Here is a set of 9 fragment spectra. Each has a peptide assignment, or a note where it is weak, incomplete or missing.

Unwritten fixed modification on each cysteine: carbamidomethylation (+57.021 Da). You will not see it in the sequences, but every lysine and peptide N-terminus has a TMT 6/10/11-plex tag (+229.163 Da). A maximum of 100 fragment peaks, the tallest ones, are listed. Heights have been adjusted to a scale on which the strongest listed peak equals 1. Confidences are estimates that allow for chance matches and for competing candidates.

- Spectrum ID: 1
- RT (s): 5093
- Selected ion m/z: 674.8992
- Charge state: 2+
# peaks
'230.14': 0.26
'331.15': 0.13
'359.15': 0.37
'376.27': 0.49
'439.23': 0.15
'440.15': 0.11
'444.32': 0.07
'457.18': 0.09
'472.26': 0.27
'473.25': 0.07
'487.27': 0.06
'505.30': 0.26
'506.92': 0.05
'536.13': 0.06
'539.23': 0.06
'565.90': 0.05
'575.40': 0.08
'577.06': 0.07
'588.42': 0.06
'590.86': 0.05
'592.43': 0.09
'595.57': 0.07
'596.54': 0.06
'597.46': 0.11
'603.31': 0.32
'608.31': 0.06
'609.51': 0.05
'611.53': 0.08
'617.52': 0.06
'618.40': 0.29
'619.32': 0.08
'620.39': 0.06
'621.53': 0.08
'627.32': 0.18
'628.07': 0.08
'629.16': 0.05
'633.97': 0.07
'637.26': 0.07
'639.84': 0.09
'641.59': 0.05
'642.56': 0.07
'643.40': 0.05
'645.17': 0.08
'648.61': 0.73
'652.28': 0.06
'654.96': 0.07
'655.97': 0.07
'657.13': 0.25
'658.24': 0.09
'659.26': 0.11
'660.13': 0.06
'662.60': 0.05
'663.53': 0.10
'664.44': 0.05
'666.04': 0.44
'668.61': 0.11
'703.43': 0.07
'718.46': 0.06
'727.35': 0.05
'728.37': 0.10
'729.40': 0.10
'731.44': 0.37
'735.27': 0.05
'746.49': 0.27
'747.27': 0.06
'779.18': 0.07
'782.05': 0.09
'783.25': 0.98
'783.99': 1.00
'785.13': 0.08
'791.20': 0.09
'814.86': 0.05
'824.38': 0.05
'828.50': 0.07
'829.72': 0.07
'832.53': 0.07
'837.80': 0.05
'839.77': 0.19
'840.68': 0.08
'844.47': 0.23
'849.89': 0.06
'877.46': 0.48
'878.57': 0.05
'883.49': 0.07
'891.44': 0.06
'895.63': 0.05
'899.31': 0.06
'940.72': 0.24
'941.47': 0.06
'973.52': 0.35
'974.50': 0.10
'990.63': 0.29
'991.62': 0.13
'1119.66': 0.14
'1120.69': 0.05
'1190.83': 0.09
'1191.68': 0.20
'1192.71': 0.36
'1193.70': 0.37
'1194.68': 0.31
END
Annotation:
331.15 → a(1)
359.15 → b(1)
376.27 → y(1)
439.23 → y(5) 2+
444.32 → a(2)
472.26 → b(2)
473.25 → b(2) 13C
505.30 → y(2)
575.40 → a(3)
603.31 → b(3)
618.40 → y(3)
619.32 → y(3) 13C
666.04 → precursor-H2O 2+
703.43 → a(4)
731.44 → b(4)
746.49 → y(4)
844.47 → b(5)
877.46 → y(5)
878.57 → y(5) 13C
973.52 → b(6)
974.50 → b(6) 13C
990.63 → y(6)
991.62 → y(6) 13C
Ranked matches:
1. ELMQLEK | 99%
Modified residues: only the fixed ones | Chemical formula: C54[13C]8H107N11[15N]2O17S | Matched intensity: 36% | Order not fixed by the main ion series: none

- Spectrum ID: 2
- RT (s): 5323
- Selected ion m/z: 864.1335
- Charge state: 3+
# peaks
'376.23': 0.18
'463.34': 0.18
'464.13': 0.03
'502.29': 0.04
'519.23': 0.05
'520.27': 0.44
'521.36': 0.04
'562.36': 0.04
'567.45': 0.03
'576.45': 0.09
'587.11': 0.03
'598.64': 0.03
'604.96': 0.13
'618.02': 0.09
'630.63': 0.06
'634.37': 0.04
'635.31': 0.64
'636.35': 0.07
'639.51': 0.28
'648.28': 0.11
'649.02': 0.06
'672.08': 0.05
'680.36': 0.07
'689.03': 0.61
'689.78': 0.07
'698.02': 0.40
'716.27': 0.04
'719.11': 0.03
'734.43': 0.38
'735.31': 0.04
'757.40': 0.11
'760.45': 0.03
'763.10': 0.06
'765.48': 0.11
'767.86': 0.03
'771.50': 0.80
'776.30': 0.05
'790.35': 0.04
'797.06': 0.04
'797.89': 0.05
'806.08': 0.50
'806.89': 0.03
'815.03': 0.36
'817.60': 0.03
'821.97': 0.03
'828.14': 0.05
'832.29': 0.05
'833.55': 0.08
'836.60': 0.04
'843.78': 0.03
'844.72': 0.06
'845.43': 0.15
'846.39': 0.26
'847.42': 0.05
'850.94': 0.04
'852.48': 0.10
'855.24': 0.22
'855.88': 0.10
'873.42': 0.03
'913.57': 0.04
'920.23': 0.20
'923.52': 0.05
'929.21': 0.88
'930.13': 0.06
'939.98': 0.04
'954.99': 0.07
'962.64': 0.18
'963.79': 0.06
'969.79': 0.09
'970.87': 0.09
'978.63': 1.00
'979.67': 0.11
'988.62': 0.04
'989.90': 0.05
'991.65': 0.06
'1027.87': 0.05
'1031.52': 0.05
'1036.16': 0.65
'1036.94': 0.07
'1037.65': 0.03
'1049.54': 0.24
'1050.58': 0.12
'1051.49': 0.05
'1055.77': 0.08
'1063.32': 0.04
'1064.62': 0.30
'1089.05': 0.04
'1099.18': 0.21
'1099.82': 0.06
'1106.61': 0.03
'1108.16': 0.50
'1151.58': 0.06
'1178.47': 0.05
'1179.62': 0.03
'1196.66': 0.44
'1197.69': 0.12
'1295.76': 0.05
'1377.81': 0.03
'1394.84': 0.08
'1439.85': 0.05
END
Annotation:
376.23 → y(1)
463.34 → y(2)
502.29 → y(3)-H2O
520.27 → y(3)
521.36 → y(3) 13C
576.45 → b(9) 2+
604.96 → b(10) 2+
635.31 → y(4)
636.35 → y(4) 13C
639.51 → b(11)-H2O 2+ or y(10)-H2O 2+
648.28 → y(10) 2+ or b(11) 2+
689.03 → b(12)-H2O 2+
698.02 → b(12) 2+
734.43 → y(5)
735.31 → y(5) 13C
765.48 → b(5)
771.50 → b(13) 2+
806.08 → b(14)-H2O 2+
815.03 → b(14) 2+
836.60 → b(6)
845.43 → y(6)-H2O
846.39 → y(6)-NH3
847.42 → y(6)-NH3 13C
913.57 → y(16) 2+
920.23 → b(16)-H2O 2+
923.52 → b(7)
929.21 → b(16) 2+
962.64 → y(7)
963.79 → y(7) 13C
969.79 → b(17)-H2O 2+
978.63 → b(17) 2+
1031.52 → y(8)-H2O
1036.16 → b(18) 2+
1037.65 → b(8)
1049.54 → y(8)
1050.58 → y(8) 13C
1055.77 → b(19)-H2O 2+
1064.62 → b(19) 2+
1099.18 → b(20)-H2O 2+
1108.16 → b(20) 2+
1151.58 → b(9)
1196.66 → y(9)
1197.69 → y(9) 13C
1394.84 → b(12)
1439.85 → y(12)
Ranked matches:
1. VHTVVASNNGSVFSVEVDGSK | 99%
Modified residues: only the fixed ones | Chemical formula: C107[13C]8H186N28[15N]2O37 | Matched intensity: 79% | Order not fixed by the main ion series: V1-V5, S11-V12, V15-E16

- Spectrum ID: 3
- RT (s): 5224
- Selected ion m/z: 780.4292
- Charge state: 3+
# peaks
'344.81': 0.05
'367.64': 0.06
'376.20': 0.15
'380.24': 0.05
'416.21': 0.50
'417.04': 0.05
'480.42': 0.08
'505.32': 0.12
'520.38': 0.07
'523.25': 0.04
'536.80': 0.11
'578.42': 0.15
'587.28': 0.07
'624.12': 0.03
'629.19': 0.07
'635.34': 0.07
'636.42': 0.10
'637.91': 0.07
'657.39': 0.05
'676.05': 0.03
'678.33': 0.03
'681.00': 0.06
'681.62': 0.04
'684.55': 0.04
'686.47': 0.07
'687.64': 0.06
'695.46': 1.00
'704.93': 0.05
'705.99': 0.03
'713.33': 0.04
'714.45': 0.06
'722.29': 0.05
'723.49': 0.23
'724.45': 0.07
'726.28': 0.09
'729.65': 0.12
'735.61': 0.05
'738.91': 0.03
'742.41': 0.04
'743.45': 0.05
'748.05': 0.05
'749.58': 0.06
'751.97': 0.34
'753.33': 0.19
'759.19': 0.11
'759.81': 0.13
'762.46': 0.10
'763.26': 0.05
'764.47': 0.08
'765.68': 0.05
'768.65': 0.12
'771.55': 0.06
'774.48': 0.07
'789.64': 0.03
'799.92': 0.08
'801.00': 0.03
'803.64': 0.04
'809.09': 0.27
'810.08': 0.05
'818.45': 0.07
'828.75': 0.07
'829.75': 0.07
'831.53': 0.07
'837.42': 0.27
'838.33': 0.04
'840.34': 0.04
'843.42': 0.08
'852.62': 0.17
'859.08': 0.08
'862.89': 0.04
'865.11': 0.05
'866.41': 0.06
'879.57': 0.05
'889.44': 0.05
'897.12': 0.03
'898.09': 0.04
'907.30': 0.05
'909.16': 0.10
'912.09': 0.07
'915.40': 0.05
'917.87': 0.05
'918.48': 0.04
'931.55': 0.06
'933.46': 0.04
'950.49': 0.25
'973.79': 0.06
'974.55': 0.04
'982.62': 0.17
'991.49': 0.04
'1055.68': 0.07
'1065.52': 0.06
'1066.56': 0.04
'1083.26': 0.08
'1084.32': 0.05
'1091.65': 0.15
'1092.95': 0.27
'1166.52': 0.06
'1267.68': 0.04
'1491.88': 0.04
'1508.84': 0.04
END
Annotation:
376.20 → y(1)
416.21 → b(3) 2+
505.32 → y(2)
536.80 → b(5) 2+
636.42 → y(3)
637.91 → b(7) 2+
695.46 → b(8) 2+
723.49 → y(4)
724.45 → y(4) 13C
751.97 → b(9) 2+
799.92 → b(10)-H2O 2+
809.09 → b(10) 2+
831.53 → b(3)
837.42 → y(5)
838.33 → y(5) 13C
852.62 → b(11) 2+
909.16 → b(12)-H2O 2+
933.46 → y(6)-NH3
950.49 → y(6)
982.62 → b(13) 2+
1065.52 → y(7)
1066.56 → y(7) 13C
1166.52 → y(8)
1267.68 → y(9)
1508.84 → y(11)
Ranked matches:
1. EKDQLTTDLNSMEK | 99%
Modified residues: only the fixed ones | Chemical formula: C91[13C]12H174N21[15N]3O34S | Matched intensity: 47% | Order not fixed by the main ion series: E1-D3, Q4-L5

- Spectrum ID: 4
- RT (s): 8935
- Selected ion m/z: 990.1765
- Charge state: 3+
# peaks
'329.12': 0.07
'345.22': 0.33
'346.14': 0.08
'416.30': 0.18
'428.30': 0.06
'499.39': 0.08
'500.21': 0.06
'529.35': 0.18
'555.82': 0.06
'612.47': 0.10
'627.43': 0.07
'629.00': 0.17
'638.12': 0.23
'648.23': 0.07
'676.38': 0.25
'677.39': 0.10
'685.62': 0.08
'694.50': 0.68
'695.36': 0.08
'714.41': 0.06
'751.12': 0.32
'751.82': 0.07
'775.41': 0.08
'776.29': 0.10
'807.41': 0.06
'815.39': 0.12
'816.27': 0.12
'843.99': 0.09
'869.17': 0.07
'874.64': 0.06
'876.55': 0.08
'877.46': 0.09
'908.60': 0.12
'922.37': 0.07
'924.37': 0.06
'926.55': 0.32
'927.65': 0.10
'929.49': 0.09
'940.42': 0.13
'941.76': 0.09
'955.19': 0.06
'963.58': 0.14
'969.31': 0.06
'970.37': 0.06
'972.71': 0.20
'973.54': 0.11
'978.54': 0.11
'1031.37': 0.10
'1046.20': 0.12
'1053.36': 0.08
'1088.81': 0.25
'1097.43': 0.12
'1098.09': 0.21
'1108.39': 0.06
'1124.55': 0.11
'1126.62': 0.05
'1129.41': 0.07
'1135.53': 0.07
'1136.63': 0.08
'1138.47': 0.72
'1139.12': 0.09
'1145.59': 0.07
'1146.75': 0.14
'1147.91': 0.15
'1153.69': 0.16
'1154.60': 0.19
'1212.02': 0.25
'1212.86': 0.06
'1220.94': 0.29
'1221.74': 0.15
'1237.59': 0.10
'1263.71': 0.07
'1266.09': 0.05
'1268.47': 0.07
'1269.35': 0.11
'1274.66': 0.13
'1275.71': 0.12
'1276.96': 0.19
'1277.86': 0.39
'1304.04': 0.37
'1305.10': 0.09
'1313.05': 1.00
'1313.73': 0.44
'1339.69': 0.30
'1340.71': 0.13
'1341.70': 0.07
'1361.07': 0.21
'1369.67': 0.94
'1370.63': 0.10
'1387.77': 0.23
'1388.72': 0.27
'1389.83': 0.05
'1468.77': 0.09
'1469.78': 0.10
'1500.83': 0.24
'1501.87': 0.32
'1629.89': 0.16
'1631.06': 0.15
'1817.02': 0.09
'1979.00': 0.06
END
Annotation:
329.12 → b(1)
345.22 → y(3)
416.30 → y(4)
428.30 → b(2)
499.39 → b(3)
529.35 → y(5)
627.43 → b(4)
676.38 → y(6)
677.39 → y(6) 13C
694.50 → b(11) 2+
714.41 → b(5)
751.12 → b(12) 2+
775.41 → y(7)
815.39 → b(13) 2+ or b(6)
843.99 → b(14) 2+
876.55 → y(8)
908.60 → b(15) 2+
929.49 → b(7)
1097.43 → b(18) 2+
1135.53 → y(10)-H2O
1136.63 → y(10)-NH3
1138.47 → b(19)-H2O 2+
1145.59 → b(9)
1153.69 → y(10)
1220.94 → b(20) 2+
1274.66 → b(10)
1275.71 → b(10) 13C
1304.04 → b(22)-H2O 2+
1313.05 → b(22) 2+
1339.69 → y(12)
1340.71 → y(12) 13C
1369.67 → b(23) 2+
1387.77 → b(11)
1388.72 → b(24)-H2O 2+
1468.77 → y(13)
1469.78 → y(13) 13C
1500.83 → b(12)
1629.89 → b(13)
1631.06 → b(13) 13C
1979.00 → b(16)
Ranked matches:
1. VVAQSTNSEEIIEGEYNTVM(ox)LAIGR | 99%
Modified residues: oxidation on M20 | Chemical formula: C124[13C]4H211N32[15N]O45S | Matched intensity: 54% | Order not fixed by the main ion series: T6-N7, S8-E9, G24-R25

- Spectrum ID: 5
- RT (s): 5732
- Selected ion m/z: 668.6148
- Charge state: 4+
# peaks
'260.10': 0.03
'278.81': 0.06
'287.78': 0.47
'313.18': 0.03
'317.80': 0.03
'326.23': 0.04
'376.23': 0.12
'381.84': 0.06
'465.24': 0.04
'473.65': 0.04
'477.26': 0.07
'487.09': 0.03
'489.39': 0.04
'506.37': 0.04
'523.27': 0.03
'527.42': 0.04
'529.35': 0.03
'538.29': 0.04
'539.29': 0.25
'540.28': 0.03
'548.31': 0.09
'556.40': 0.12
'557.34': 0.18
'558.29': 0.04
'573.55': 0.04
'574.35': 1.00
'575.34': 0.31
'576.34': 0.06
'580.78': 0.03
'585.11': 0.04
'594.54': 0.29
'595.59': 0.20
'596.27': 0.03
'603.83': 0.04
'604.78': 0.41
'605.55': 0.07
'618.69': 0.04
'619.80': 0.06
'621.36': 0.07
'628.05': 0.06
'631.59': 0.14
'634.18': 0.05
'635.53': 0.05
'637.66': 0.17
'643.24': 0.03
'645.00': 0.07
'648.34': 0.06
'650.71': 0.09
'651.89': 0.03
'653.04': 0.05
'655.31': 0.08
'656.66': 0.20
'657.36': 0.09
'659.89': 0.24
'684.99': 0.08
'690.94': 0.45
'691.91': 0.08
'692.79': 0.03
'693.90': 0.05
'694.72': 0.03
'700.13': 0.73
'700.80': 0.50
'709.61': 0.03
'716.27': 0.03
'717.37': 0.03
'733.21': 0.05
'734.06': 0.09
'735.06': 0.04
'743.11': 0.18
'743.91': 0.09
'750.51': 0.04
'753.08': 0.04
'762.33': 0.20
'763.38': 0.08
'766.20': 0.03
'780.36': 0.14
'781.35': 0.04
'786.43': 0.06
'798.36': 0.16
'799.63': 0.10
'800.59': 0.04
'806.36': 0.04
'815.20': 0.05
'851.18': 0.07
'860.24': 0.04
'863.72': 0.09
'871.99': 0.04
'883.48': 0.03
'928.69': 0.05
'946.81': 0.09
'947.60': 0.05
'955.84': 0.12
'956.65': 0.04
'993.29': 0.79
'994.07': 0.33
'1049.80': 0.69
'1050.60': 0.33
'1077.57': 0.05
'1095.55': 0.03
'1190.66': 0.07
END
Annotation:
287.78 → y(3) 2+
376.23 → y(1)
506.37 → b(2)
556.40 → y(3)-H2O
557.34 → y(3)-NH3
558.29 → y(3)-NH3 13C
574.35 → y(3)
575.34 → y(3) 13C
594.54 → b(8) 2+
628.05 → y(9) 2+
637.66 → y(15) 3+
734.06 → y(11)-H2O 2+
743.11 → y(11) 2+
762.33 → b(4)
763.38 → b(4) 13C
799.63 → y(12) 2+
863.72 → y(13) 2+
955.84 → y(15) 2+
993.29 → b(15) 2+
1049.80 → b(16) 2+
Ranked matches:
1. EFQQPSQITESTIHEIPTK | 99%
Modified residues: only the fixed ones | Chemical formula: C113[13C]8H193N27[15N]2O38 | Matched intensity: 41% | Order not fixed by the main ion series: E1-F2, P5-S6, T9-E10, S11-E15, P17-T18

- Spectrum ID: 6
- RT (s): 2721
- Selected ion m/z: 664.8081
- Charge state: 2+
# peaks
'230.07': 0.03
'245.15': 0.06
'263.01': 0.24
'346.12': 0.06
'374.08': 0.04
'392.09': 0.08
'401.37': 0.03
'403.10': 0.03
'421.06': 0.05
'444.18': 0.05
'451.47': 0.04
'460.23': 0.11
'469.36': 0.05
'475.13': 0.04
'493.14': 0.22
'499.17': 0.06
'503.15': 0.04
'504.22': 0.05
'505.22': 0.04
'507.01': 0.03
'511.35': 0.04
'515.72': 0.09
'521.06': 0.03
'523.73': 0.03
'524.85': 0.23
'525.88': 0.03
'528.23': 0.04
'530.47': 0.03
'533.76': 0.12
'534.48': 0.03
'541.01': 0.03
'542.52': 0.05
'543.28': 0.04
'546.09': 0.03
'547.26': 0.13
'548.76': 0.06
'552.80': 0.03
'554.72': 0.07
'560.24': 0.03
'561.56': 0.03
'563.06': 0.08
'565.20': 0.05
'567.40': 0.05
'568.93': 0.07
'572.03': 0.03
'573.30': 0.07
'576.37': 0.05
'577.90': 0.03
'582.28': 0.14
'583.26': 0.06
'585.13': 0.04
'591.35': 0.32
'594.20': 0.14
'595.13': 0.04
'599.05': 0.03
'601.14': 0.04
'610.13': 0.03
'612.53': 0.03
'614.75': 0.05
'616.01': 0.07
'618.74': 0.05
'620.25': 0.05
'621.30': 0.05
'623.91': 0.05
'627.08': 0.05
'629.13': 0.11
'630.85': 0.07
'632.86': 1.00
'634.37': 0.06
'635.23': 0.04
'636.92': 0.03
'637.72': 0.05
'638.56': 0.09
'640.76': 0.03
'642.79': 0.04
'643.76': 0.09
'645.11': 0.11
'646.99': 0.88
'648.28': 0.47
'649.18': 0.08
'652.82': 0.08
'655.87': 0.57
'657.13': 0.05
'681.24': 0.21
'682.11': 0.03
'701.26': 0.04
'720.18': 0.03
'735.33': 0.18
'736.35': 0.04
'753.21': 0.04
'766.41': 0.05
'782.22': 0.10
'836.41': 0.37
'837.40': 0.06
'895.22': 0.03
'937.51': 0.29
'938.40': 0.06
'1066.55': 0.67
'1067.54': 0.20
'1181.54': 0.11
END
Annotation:
263.01 → y(2)
374.08 → y(3)-H2O
392.09 → y(3)
475.13 → y(4)-H2O
493.14 → y(4)
547.26 → b(3)
594.20 → y(5)
595.13 → y(5) 13C
620.25 → a(4)
648.28 → b(4)
649.18 → b(4) 13C
655.87 → precursor-H2O 2+
681.24 → y(6)
682.11 → y(6) 13C
735.33 → b(5)
736.35 → b(5) 13C
782.22 → y(7)
836.41 → b(6)
837.40 → b(6) 13C
937.51 → b(7)
938.40 → b(7) 13C
1066.55 → b(8)
1067.54 → b(8) 13C
1181.54 → b(9)
Ranked matches:
1. GM(ox)LTSTTEDE | 99%
Modified residues: oxidation on M2 | Chemical formula: C50[13C]4H90N11[15N]O24S | Matched intensity: 42% | Order not fixed by the main ion series: G1-L3

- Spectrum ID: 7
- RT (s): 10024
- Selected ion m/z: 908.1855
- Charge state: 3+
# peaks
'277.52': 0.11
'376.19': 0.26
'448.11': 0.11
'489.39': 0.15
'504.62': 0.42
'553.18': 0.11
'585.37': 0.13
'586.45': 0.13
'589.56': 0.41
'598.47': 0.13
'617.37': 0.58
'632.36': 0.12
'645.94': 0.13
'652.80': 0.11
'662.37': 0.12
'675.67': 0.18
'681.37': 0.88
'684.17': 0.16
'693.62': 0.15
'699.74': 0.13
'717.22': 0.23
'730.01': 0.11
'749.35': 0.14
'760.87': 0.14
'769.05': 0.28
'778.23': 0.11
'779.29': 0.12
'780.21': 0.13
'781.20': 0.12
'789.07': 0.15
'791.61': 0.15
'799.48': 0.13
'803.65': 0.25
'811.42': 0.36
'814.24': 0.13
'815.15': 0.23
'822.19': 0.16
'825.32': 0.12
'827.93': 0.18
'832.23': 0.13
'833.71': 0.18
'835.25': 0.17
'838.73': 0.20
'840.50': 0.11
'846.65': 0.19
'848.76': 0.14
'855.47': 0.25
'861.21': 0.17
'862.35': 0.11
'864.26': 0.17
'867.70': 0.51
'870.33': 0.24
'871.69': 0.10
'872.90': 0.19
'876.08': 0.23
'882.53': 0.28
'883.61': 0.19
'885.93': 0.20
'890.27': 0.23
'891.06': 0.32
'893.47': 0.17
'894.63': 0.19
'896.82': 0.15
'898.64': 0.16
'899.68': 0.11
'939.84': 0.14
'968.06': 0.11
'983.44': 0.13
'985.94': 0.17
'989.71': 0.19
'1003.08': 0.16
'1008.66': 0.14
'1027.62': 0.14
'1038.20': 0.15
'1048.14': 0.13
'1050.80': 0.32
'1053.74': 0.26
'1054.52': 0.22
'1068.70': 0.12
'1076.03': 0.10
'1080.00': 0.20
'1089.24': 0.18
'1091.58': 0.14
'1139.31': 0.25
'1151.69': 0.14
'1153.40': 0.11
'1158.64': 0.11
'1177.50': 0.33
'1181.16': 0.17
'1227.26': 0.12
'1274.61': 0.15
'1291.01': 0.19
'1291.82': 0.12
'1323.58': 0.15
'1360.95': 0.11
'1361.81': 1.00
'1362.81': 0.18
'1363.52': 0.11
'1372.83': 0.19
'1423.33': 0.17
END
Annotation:
376.19 → y(1)
589.56 → b(9) 2+
617.37 → y(4)
645.94 → b(10) 2+
681.37 → y(10) 2+ or b(11) 2+
730.01 → b(12) 2+
1053.74 → b(17) 2+
1361.81 → b(11)
1362.81 → b(11) 13C
Ranked matches:
1. LNLPINIIGLAPLCENMPSGK | 95%
Modified residues: only the fixed ones | Chemical formula: C116[13C]8H210N28[15N]2O33S2 | Matched intensity: 20% | Order not fixed by the main ion series: L1-G9, L13-M17, P18-G20

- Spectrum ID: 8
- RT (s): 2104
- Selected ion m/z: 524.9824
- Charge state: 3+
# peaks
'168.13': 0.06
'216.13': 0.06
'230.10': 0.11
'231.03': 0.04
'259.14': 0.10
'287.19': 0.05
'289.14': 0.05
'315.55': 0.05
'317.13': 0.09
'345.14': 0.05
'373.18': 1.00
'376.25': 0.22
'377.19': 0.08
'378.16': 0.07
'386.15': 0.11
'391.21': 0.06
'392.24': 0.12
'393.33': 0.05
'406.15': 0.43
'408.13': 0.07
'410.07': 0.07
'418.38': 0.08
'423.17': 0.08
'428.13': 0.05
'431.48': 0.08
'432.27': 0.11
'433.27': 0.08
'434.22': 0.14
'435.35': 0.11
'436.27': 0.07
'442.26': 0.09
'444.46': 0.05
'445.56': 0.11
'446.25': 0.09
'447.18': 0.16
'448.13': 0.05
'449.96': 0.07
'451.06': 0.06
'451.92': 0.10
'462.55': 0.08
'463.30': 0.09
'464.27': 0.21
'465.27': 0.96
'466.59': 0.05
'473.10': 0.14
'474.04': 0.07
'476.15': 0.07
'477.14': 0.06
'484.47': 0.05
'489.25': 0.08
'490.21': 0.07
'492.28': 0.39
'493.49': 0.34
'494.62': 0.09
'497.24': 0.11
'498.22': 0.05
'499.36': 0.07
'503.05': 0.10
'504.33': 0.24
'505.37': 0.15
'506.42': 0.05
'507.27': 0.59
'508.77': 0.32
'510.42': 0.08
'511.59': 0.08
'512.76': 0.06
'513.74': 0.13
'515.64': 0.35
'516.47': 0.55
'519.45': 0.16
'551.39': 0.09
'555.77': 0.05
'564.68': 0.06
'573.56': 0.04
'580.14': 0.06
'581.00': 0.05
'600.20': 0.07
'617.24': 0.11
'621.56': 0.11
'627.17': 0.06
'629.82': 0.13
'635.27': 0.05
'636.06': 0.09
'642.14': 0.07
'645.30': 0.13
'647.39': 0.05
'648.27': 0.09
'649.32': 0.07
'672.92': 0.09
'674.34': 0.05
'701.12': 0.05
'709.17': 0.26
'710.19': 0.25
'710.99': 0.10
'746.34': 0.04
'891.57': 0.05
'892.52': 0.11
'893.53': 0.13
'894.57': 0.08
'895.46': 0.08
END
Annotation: no assignments
Ranked matches: none found

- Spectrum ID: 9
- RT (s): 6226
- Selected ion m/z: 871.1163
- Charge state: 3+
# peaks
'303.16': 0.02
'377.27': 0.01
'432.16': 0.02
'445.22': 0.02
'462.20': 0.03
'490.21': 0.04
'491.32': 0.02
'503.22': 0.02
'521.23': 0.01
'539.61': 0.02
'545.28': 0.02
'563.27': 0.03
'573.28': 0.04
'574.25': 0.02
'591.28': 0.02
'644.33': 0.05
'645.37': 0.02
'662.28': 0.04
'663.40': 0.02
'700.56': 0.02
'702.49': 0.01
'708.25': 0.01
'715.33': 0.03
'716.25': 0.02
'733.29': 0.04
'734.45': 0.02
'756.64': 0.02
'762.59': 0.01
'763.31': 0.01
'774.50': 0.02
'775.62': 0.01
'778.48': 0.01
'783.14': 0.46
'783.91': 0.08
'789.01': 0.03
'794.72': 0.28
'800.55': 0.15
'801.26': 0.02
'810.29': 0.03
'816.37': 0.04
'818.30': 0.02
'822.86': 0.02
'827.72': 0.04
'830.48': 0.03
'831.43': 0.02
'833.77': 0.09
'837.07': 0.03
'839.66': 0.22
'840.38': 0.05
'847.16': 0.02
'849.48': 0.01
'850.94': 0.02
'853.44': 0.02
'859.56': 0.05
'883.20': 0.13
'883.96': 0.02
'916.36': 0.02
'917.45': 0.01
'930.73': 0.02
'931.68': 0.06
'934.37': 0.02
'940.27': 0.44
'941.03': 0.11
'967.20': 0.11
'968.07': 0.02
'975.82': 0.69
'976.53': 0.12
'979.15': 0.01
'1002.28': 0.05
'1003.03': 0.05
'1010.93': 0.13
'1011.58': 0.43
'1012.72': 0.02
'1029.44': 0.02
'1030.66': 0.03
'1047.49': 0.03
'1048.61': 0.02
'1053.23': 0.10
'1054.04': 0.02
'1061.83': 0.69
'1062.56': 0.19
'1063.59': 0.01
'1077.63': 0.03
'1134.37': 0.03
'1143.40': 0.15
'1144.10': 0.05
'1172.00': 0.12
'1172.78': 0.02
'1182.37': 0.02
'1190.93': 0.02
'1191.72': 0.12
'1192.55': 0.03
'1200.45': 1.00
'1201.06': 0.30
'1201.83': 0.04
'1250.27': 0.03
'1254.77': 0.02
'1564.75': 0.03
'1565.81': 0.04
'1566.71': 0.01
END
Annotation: no assignments
Ranked matches: none found

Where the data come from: The sample material stems from Homo sapiens. Live SH-SY5Y cells treated with probe (5 µM) ± competitor (25 µM) 30 min; lysis, CuAAC click to biotin-azide, MeOH/CHCl3 precipitation, reduction/alkylation, streptavidin enrichment, on-bead trypsin digestion, TMT labelling, fractionation; Orbitrap Fusion Lumos. The proteins had been digested by trypsin. Fragmentation by CID; spectra measured on Orbitrap Fusion Lumos. Expect fragment mass errors of up to 0.5 m/z.